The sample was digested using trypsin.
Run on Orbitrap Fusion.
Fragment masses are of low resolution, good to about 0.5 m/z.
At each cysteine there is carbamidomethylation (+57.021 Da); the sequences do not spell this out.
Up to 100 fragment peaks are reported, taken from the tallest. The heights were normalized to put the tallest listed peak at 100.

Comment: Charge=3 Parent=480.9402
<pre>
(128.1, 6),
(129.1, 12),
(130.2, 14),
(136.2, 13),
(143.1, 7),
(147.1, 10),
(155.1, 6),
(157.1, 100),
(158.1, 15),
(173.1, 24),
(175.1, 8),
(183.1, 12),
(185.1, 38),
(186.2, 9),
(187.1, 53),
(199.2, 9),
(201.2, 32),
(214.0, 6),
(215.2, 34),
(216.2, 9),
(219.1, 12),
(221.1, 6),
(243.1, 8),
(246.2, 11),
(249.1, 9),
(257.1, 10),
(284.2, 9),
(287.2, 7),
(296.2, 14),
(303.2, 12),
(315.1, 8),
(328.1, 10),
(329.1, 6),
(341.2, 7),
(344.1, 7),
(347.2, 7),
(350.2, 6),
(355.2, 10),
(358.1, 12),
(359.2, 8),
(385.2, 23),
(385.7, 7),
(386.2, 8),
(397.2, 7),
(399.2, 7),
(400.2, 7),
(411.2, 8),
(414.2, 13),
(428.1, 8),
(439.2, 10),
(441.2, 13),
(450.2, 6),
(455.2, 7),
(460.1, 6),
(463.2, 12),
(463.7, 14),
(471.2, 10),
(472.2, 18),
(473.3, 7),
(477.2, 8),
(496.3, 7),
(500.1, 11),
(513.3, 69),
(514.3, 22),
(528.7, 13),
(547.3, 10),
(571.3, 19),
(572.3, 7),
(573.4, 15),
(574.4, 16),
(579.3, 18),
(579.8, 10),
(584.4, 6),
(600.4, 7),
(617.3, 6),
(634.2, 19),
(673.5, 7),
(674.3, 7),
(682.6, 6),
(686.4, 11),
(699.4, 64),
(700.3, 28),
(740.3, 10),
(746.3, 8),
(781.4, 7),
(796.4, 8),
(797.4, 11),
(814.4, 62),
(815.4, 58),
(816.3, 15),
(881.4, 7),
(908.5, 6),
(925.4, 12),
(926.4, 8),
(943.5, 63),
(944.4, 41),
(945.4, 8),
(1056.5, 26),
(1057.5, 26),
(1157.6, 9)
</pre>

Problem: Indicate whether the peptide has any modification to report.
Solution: None.

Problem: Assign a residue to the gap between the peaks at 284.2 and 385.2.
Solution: They sit 101.0 apart, and that matches threonine (T) (residue mass 101.0).

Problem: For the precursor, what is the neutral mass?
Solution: The calculation (m/z − 1.00728) × 3 returns 1439.799 Da.

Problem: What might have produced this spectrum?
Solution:
#1 AIVTLEDGEPIRK (confident)

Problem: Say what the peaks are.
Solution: 129.1 y1-H2O; 147.1 y1; 157.1 a2; 185.1 b2; 257.1 y4²⁺; 284.2 b3; 303.2 y2; 341.2 y6-H2O²⁺; 350.2 y6²⁺; 385.2 b4; 400.2 b8²⁺; 472.2 y8²⁺; 496.3 y4-NH3; 513.3 y4; 514.3 y4 isotope; 528.7 y9²⁺; 579.3 y10²⁺; 699.4 y6; 700.3 y6 isotope; 781.4 b8-H2O; 796.4 y7-H2O; 797.4 y7-NH3; 814.4 y7; 925.4 y8-H2O; 926.4 y8-H2O isotope; 943.5 y8; 944.4 y8 isotope; 1056.5 y9; 1157.6 y10

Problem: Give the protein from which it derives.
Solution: Large ribosomal subunit protein uL23 (rplW, Q110A9), residues 83 to 95.

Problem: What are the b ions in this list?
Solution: b2, b3, b4 and b8.

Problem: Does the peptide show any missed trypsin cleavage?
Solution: Missed after R12; count 1.

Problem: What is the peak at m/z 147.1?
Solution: Peak at m/z 147.1, assigned y1: the last residue (K), charge 1+.